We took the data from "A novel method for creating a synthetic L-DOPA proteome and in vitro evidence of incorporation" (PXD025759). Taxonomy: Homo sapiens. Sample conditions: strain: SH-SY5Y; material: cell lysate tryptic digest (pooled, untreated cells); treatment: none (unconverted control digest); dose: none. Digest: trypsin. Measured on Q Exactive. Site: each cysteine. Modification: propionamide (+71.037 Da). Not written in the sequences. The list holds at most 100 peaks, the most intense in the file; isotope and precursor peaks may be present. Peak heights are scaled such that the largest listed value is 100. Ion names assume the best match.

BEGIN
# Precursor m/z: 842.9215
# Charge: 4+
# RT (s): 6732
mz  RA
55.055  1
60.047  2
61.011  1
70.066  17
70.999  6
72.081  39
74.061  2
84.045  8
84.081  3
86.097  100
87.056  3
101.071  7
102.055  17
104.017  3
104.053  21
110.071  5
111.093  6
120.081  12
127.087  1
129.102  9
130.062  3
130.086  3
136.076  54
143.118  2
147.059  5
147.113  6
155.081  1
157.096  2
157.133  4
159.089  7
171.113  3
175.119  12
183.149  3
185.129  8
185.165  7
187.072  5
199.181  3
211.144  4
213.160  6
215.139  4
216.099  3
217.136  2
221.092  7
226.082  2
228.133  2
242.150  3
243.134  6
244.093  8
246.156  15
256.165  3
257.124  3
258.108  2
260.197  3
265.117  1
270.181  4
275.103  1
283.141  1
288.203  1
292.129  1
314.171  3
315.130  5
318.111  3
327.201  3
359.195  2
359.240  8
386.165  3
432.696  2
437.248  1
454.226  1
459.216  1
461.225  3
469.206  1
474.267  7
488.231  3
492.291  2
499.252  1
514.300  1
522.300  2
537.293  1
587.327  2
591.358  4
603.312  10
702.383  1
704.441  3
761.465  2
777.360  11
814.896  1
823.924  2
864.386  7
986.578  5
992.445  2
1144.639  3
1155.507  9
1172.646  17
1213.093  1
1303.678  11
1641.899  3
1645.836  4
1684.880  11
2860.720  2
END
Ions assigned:
* 175.12 = y1
* 246.16 = y2
* 359.24 = y3
* 474.27 = y4
* 603.31 = y5
* 777.36 = y6
* 864.39 = y7
* 432.70 = y7^2
* 992.45 = y9
* 1155.51 = y10
* 213.16 = b2
* 270.18 = b3
* 591.36 = b6
* 704.44 = b7
* 761.47 = b8
* 986.58 = b11
* 522.30 = b12^2
* 1172.65 = b13
* 1303.68 = b14
* 1645.84 = b17
* 459.22 = y8-H2O^2
* 185.17 = a2
* 1144.64 = a13
* 127.09 = int(GP-CO)
* 143.12 = int(LG-CO)
* 155.08 = int(GP)
* 157.13 = int(AL-CO)
* 171.11 = int(LG)
* 185.13 = int(AL)
* 187.07 = int(GE)
* 215.14 = int(LE-CO)
* 216.10 = int(GAS)
* 221.09 = int(YG)
* 226.08 = int(NE-H2O)
* 242.15 = int(LGA)
* 243.13 = int(LE)
* 244.09 = int(NE)
* 256.17 = int(AAL)
* 258.11 = int(AGE)
* 283.14 = int(GPGA)
* 292.13 = int(YGA)
* 314.17 = int(ALE)
* 315.13 = int(NEA)
* 318.11 = int(GEM)
* 327.20 = int(AALA)
* 386.17 = int(NEAA)
* 70.07 = Imm-P
* 72.08 = Imm-V
* 84.05 = Imm-E-H2O
* 86.10 = Imm-L/I
* 87.06 = Imm-N
* 102.06 = Imm-E
* 104.05 = Imm-M
* 110.07 = Imm-H
* 136.08 = Imm-Y
Match: VLGAHILGPGAGEMVNEAALALEYGASCEDIAR
Probability correct: 0.99
Other possibilities: none close
Share of listed intensity explained: 77% | Backbone bonds with an ion: 19 of 32 | Organism: Homo sapiens | Observed mass: 3367.657 Da | Residues the ladder does not order: V1-L2, A4-I6, P9-A11, V15-E17, A18-E23, G25-A26